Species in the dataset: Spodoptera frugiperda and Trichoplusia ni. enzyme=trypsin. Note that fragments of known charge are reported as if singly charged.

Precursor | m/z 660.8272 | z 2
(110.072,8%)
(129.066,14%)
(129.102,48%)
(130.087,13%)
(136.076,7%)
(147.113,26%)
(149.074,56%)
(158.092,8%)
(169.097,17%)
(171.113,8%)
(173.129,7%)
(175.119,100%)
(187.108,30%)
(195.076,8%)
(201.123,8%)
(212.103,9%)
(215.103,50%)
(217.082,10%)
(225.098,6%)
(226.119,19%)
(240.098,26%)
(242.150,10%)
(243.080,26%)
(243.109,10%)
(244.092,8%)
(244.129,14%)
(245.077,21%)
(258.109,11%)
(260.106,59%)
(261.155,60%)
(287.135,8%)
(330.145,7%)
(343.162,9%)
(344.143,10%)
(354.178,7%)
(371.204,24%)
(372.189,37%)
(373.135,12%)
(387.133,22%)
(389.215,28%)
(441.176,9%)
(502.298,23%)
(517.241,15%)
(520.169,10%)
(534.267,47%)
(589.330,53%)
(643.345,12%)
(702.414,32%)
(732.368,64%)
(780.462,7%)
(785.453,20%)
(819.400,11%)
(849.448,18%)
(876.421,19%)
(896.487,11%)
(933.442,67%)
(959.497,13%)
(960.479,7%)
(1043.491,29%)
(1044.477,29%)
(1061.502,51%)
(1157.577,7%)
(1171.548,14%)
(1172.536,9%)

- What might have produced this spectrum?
  VDEQM[Oxidation]LSIQNK
How sure: 0.99

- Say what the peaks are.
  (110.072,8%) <?>
(129.066,14%) <?>
(129.102,48%) <y1-H2O>
(130.087,13%) <y1-NH3>
(136.076,7%) <?>
(147.113,26%) <y1>
(149.074,56%) <?>
(158.092,8%) <?>
(169.097,17%) <?>
(171.113,8%) <?>
(173.129,7%) <?>
(175.119,100%) <?>
(187.108,30%) <a2>
(195.076,8%) <?>
(201.123,8%) <?>
(212.103,9%) <?>
(215.103,50%) <b2>
(217.082,10%) <?>
(225.098,6%) <?>
(226.119,19%) <?>
(240.098,26%) <?>
(242.150,10%) <?>
(243.080,26%) <?>
(243.109,10%) <?>
(244.092,8%) <?>
(244.129,14%) <y2-NH3>
(245.077,21%) <?>
(258.109,11%) <?>
(260.106,59%) <?>
(261.155,60%) <y2>
(287.135,8%) <?>
(330.145,7%) <?>
(343.162,9%) <?>
(344.143,10%) <b3>
(354.178,7%) <?>
(371.204,24%) <y3-H2O>
(372.189,37%) <y3-NH3>
(373.135,12%) <internal-DEQ>
(387.133,22%) <?>
(389.215,28%) <y3>
(441.176,9%) <?>
(502.298,23%) <y4>
(517.241,15%) <?>
(520.169,10%) <internal-DEQM[Oxidation]>
(534.267,47%) <?>
(589.330,53%) <y5>
(643.345,12%) <?>
(702.414,32%) <y6>
(732.368,64%) <?>
(780.462,7%) <?>
(785.453,20%) <y7-CH4SO>
(819.400,11%) <?>
(849.448,18%) <y7>
(876.421,19%) <?>
(896.487,11%) <?>
(933.442,67%) <?>
(959.497,13%) <y8-H2O>
(960.479,7%) <y8-NH3>
(1043.491,29%) <?>
(1044.477,29%) <?>
(1061.502,51%) <?>
(1157.577,7%) <y10-CH4SO>
(1171.548,14%) <?>
(1172.536,9%) <?>

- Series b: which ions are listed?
  b2 and b3.

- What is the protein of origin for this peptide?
  Tubulin beta chain (LOC118277206, A0A9R0DFV7, Spodoptera frugiperda), residues 332 to 342 (other genes whose proteins hold it: 3).